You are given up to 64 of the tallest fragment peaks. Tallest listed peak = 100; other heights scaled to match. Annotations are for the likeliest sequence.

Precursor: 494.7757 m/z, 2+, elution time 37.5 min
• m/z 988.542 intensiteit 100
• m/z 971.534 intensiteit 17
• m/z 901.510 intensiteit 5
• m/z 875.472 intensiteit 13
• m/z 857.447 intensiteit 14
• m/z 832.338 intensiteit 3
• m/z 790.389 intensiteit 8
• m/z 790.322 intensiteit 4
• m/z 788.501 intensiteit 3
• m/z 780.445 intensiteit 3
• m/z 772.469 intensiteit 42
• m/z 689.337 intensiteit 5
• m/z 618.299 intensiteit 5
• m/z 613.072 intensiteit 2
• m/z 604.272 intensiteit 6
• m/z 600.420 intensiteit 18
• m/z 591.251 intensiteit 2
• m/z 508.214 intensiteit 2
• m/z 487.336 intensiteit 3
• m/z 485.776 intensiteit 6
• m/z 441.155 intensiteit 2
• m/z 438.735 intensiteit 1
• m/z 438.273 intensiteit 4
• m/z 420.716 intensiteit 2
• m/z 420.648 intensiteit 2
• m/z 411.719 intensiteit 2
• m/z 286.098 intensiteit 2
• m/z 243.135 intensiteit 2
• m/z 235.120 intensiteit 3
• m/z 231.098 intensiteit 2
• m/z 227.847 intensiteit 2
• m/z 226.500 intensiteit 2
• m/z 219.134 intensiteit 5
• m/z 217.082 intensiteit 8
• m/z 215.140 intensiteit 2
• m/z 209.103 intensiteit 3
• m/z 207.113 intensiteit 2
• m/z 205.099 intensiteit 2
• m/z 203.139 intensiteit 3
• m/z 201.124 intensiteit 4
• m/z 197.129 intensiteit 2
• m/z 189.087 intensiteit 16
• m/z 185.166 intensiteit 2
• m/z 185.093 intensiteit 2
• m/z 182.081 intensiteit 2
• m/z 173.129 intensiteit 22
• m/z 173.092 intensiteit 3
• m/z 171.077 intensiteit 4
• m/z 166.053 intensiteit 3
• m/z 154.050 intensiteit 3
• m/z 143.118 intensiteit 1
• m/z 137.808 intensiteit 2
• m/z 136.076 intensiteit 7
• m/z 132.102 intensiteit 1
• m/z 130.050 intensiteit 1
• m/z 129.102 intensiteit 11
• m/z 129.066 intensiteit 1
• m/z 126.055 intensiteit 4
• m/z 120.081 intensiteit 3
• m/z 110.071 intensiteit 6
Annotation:
132.10: y1 +I
203.14: y2 +A
487.34: y4 +RK
600.42: y5 +L
772.47: y7 +GD
901.51: y8 +E
217.08: b2 +SE
857.45: b8
420.72: b8-NH3++
189.09: a2
988.54: precursor
Possible identities:
1) SEGDLRKAI [almost certain, 99%]
Mass error: +2.0 ppm; Share of listed intensity explained: 51%; Cleavages seen: 6 of 8; From protein: Replication factor C subunit 4 (RFC4, P35249); Protein's organism: Homo sapiens; Observed mass: 987.537 Da; Stretches of unproven order: G3-D4, R6-K7

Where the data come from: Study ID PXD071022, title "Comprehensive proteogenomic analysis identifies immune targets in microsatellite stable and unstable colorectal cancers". The origin of the sample is Homo sapiens. Experimental condition: material: primary tumor tissue (colon); clinical group: colorectal signet ring cell carcinoma; extract: HLA class I peptides (W6/32 immunoprecipitation). Proteolytic digestion was not part of the sample preparation. Spectra were acquired on Orbitrap Ascend.